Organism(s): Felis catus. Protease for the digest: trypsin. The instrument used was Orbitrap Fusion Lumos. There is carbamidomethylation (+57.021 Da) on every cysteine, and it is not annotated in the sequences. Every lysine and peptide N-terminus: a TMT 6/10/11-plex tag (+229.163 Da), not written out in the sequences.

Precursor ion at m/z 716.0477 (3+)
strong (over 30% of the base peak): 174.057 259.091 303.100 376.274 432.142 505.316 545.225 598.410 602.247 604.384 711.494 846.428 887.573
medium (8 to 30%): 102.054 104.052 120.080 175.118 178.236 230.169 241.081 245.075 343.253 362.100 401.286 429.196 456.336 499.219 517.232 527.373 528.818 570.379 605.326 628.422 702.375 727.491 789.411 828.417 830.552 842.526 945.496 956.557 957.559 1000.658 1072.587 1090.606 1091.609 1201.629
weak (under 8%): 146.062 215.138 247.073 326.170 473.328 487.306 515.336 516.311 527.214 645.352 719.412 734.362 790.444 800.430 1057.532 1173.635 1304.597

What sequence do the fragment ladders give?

The precursor m/z of 716.0477 at charge 3+ translates to a neutral mass of 2145.121 Da.

y series, C-terminal end first, starting from the mass of water plus a proton (19.018):
y1 175.118: +156.100 = R
y3 401.286: +226.168 = maybe L/I + L/I
y4 516.311: +115.025 = D
y5 645.352: +129.041 = E
y6 702.375: +57.023 = G
y7 789.411: +87.036 = S
y8 846.428: +57.017 = G
y9 945.496: +99.068 = V
y ion 1304.597: +359.101 = residues left unassigned
Beyond the last y ion, up to the whole peptide (MH+): 841.53 = residues left unassigned

The b series is read from the N-terminus and starts from a proton (1.007):
b1 343.253: +342.246 = L/I with the terminal +229.16
b2 456.336: +113.083 = L/I
b3 527.373: +71.037 = A
b4 598.410: +71.037 = A
b5 711.494: +113.084 = L/I
b6 842.526: +131.032 = M
b7 957.559: +115.033 = D
b8 1072.587: +115.028 = D
b9 1201.629: +129.042 = E

Combined: LLAALMDDEVGSGED(226.168 Da)R. These steps give only the mass of each gap. L is written for L/I.

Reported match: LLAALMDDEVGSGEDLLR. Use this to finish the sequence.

226.168 = LL (calculated 226.168)
Peptide mass: 2145.119 Da (calculated).

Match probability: 99%
Ions assigned: y8 846.428, b5 711.494, b4 598.410, b6 842.526, whole tag 230.169, b7 957.559, b3 527.373, b8 1072.587, b9 1201.629, y9 945.496, y1 175.118, y7 789.411, y6 702.375, y3 401.286, imm. M 104.052, internal MDD 362.100, imm. E 102.054, b1 343.253, b2 456.336, y8-H2O 828.417, y12 1304.597, y4 516.311, y5 645.352, a9 1173.635